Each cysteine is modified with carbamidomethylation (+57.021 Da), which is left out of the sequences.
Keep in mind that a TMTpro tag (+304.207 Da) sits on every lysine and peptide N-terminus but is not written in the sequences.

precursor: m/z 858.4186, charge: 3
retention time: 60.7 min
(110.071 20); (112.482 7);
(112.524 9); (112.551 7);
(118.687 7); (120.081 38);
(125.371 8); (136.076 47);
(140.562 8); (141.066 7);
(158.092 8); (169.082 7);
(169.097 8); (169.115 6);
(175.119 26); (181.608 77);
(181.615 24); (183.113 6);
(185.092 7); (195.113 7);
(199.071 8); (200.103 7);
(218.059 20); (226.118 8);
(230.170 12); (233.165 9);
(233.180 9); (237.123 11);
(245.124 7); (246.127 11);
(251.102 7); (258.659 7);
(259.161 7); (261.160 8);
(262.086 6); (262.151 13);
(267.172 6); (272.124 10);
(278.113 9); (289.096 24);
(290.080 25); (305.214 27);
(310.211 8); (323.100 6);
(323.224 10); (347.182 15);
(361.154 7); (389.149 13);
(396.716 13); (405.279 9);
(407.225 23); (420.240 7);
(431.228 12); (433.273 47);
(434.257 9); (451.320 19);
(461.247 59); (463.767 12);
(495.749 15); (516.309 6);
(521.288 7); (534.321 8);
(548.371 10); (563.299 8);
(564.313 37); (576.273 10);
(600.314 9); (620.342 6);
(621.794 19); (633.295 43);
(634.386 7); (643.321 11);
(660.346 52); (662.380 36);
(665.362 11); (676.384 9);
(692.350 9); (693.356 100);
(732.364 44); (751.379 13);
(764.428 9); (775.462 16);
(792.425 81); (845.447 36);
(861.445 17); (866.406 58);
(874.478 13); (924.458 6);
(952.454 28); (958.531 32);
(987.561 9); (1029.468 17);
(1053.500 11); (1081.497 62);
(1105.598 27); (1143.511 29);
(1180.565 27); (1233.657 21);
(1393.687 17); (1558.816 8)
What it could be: {"QMEVCEVCGAFLIVGDAQSR": "99%"}
Modifications: only the fixed ones; Molecular formula: C102[13C]7H178N28[15N]2O35S3; Calculated monoisotopic mass: 2572.2409 Da; Error: -2.7 ppm; Backbone bonds with an ion: 17 of 19; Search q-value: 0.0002; Protein match: Luc7-like protein 3 (LUC7L3, O95232); Position in protein: 188-207; Species: Homo sapiens; Precursor neutral mass: 2572.234 Da; Order not shown by the fragments: G9-A10, A17-Q18
Ions assigned: F immonium at 120.081, y1-17 at 158.092, y1 at 175.119, int AQ at 200.103, int CG at 218.059, int FL-28 at 233.165, y2-17 at 245.124, int FL at 261.160, int CE-28 at 262.086, y2 at 262.151, int VGD at 272.124, int CGA at 289.096, int CE at 290.080, whole tag at 305.214, int EVC at 389.149, a1 at 405.279, b1 at 433.273, y4 at 461.247, b2 at 564.313, y5 at 576.273, y6 at 633.295, a3 at 665.362, b3 at 693.356, y7 at 732.364, a4 at 764.428, b4 at 792.425, y8 at 845.447, a5 at 924.458, b5 at 952.454, y9 at 958.531, a6 at 1053.500, b6 at 1081.497, y10 at 1105.598, b7 at 1180.565, y12 at 1233.657, y13 at 1393.687

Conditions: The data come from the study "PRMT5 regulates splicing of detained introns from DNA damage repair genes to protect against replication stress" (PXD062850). Sample: Homo sapiens. The enzyme used for digestion was trypsin. Tandem mass spectra were obtained on Orbitrap Eclipse by means of HCD fragmentation.